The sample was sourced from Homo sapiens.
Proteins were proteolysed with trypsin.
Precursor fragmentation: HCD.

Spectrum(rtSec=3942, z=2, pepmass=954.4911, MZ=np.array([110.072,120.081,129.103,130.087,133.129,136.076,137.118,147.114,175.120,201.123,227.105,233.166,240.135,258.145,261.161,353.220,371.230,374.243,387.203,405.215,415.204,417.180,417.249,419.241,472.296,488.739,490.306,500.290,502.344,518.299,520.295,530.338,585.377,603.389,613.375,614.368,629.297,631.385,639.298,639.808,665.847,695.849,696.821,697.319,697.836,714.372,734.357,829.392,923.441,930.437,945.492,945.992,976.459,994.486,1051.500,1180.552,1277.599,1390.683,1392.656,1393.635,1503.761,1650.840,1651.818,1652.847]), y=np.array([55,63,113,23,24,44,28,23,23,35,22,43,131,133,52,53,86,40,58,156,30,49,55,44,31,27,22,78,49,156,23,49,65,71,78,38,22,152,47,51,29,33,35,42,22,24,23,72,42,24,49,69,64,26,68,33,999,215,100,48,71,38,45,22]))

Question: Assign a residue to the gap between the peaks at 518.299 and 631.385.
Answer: Peak-to-peak difference 113.086; matches leucine or isoleucine (L/I), residue mass 113.084.

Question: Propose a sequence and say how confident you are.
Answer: EKFILPEGASQGMTPFR
Match probability: 0.99
Other contenders: none in contention

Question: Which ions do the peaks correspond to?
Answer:
175.120 y1
419.241 y3
520.295 y4
923.441 y8
994.486 y9
1051.500 y10
1180.552 y11
1277.599 y12
639.298 y12++
1390.683 y13
695.849 y13++
1503.761 y14
1650.840 y15
258.145 b2
405.215 b3
518.299 b4
631.385 b5
976.459 y9-H2O
488.739 y9-H2O++
240.135 b2-H2O
387.203 b3-H2O
500.290 b4-H2O
613.375 b5-H2O
490.306 a4
603.389 a5
945.492 p-H2O++
945.992 p-NH3++
227.105 int(PE)
233.166 int(FI-CO)
261.161 int(FI)
374.243 int(FIL)
502.344 int(KFIL)
120.081 imm F

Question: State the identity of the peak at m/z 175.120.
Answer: At m/z 175.120: y1, corresponding to the last residue (R), charge 1+.

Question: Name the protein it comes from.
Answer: Microtubule-actin cross-linking factor 1, isoforms 6/7 (MACF1, O94854), residues 3327 to 3343.